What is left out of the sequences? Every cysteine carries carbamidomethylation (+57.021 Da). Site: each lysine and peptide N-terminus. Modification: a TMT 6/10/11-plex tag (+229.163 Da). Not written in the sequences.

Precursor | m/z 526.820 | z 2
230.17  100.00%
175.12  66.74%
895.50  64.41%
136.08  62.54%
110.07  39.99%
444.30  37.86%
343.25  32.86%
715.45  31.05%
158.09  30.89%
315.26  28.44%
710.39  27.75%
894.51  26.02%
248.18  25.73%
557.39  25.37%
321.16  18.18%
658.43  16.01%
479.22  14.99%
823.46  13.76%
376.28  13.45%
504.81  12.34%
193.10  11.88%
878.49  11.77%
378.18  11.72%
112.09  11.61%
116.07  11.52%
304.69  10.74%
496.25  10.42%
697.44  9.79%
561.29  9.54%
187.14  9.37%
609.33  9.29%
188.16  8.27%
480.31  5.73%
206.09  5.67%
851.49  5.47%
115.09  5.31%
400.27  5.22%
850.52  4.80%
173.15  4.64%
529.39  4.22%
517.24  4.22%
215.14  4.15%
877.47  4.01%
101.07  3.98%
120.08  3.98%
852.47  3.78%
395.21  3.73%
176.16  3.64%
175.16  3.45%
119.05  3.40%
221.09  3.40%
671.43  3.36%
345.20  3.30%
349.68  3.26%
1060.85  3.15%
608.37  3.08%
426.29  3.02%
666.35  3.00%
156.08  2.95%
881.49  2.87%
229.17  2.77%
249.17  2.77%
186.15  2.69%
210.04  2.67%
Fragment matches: 175.12 [y1 +R], 395.21 [y3 +GY], 496.25 [y4 +T], 609.33 [y5 +I], 710.39 [y6 +T], 343.25 [b1 +I], 444.30 [b2 +T], 557.39 [b3 +I], 658.43 [b4 +T], 715.45 [b5 +G], 158.09 [y1-NH3], 321.16 [y2-NH3], 378.18 [y3-NH3], 479.22 [y4-NH3], 426.29 [b2-H2O], 697.44 [b5-H2O], 315.26 [a1], 529.39 [a3], 187.14 [internal TI-CO], 193.10 [internal GY-CO], 215.14 [internal TI], 221.09 [internal GY], 112.09 [immonium R-NH3], 136.08 [immonium Y], 230.17 [cleaved tag]
Rank 1: ITITGYR
Conf.: 99%
Calculated monoisotopic mass: 1051.6229 Da | Explained intensity: 63% | Bonds covered: 6 of 6 | Order not fixed by the main ion series: none

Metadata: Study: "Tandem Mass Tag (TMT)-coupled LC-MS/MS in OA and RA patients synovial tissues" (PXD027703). Species: Homo sapiens. The sample: run type: fraction series; material: synovial tissue; mixed groups: rheumatoid arthritis pools and osteoarthritis pools; extract: high pH reversed-phase peptide fraction. Digestion: trypsin. The instrument in this experiment was Q Exactive; ions were fragmented by HCD.